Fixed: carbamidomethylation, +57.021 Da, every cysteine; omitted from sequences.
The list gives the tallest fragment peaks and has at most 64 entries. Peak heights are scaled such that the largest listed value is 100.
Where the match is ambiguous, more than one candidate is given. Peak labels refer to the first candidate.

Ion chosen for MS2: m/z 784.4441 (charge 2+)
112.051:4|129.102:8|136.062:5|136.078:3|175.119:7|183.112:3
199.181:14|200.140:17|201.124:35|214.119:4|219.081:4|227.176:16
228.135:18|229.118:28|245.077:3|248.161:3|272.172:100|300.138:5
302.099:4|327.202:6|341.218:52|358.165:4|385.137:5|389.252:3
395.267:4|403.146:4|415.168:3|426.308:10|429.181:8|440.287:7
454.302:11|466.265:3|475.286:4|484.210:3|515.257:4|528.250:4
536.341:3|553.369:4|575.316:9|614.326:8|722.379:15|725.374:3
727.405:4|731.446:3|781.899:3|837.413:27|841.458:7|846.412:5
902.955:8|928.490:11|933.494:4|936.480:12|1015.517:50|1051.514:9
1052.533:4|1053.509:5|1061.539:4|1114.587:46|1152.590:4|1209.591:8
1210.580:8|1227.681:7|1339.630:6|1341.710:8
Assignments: 272.172 y2, 341.218 b3, 1015.517 y9, 1114.587 y10, 228.135 int. LN, 200.140 int. LN-CO, 227.176 b2, 199.181 a2, 454.302 b4, 928.490 y8, 426.308 a4, 614.326 y5, 1341.710 y12, 440.287 int. LNIV, 841.458 y7, 1227.681 y11, 175.119 y1, 327.202 int. NIV, 515.257 y4, 553.369 b5, 727.405 y6, 536.341 b5-NH3
Peptide: ILNIVSSNIVQDPR - high
Molecular formula: C68H118N20O22 | Mass error: +0.4 ppm | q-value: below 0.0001 | Neutral mass: 1566.874 Da | Order not shown by the fragments: Q11-D12

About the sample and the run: The specimen is from Staphylococcus aureus. Proteolysis was carried out with trypsin.